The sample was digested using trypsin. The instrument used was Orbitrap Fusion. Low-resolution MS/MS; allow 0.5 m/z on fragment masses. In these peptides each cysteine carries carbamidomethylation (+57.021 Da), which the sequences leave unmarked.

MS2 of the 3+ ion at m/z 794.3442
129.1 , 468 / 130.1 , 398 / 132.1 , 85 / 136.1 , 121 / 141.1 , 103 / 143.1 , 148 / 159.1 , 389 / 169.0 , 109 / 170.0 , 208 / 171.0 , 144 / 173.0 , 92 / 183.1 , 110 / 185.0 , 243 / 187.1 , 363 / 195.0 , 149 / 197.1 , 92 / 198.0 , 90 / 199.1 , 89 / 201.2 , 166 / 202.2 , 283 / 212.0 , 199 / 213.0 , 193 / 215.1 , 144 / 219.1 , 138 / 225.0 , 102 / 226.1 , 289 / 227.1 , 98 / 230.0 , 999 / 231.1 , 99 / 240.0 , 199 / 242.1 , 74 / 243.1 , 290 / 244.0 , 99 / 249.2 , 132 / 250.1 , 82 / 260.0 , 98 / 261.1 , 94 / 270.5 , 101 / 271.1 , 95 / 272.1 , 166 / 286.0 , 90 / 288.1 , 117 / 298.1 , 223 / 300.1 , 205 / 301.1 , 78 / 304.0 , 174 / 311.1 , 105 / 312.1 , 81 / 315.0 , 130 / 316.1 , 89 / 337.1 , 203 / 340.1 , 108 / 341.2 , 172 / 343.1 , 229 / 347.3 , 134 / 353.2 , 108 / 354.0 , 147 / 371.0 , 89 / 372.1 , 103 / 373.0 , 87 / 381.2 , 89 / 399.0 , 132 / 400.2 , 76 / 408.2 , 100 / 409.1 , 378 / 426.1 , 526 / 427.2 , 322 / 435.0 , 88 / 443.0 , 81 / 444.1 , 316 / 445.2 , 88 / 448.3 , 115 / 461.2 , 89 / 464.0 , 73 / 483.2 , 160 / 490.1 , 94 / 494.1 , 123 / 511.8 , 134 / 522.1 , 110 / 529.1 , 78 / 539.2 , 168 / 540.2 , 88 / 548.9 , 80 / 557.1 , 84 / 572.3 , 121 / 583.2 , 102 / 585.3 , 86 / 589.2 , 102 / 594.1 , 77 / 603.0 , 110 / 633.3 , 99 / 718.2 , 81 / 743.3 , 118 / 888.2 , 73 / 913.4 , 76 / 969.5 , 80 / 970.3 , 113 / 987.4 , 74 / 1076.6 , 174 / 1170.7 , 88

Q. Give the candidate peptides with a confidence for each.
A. DNLTLWTSDMQGDGEEQNKEA
Chance of being right: 99%

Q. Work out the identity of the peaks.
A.
y2	219.1
y3	347.3
y4	461.2
y6	718.2
y11++	603.0
y17++	969.5
b2	230.0
b3	343.1
b4	444.1
b6	743.3
b2-H2O	212.0
b4-H2O	426.1
b5-H2O or y10++	539.2
y5 or b10++	589.2
y19++ or y10	1076.6
immonium W	159.1
b4 isotope	445.2